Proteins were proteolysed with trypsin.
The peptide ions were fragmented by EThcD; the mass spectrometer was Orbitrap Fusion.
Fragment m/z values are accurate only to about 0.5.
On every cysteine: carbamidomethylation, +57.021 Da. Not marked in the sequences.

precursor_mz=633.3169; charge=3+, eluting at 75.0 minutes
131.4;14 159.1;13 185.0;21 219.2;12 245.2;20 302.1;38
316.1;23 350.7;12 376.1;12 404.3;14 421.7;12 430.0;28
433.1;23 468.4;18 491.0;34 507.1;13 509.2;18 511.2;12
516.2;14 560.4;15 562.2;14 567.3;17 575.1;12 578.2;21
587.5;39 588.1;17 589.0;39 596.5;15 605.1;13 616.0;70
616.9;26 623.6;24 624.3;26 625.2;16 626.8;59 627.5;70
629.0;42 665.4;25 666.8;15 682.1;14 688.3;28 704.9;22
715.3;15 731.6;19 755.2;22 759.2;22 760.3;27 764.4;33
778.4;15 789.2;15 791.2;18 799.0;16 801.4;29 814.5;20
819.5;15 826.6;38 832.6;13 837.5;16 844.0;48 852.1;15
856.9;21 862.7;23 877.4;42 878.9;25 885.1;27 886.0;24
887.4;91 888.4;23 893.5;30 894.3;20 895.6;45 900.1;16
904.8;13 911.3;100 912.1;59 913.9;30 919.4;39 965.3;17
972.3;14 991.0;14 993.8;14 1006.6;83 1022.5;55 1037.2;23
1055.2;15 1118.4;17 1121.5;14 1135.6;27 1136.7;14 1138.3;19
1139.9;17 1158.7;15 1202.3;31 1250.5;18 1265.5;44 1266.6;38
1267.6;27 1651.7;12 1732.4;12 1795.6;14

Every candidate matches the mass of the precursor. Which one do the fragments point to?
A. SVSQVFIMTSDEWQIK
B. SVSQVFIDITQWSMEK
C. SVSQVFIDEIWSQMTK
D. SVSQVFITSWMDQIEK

C = SVSQVFIDEIWSQMTK.

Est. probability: 85%
Annotation: z8 at 1006.6, prec-H2O^3 at 627.5, c9 at 1022.5, z7 at 877.4, z6 at 764.4, c8 or y7 at 893.5, c10 at 1135.6, c6 at 665.4, y14^2 at 856.9, z5 at 578.2, c7 at 778.4, z9 at 1121.5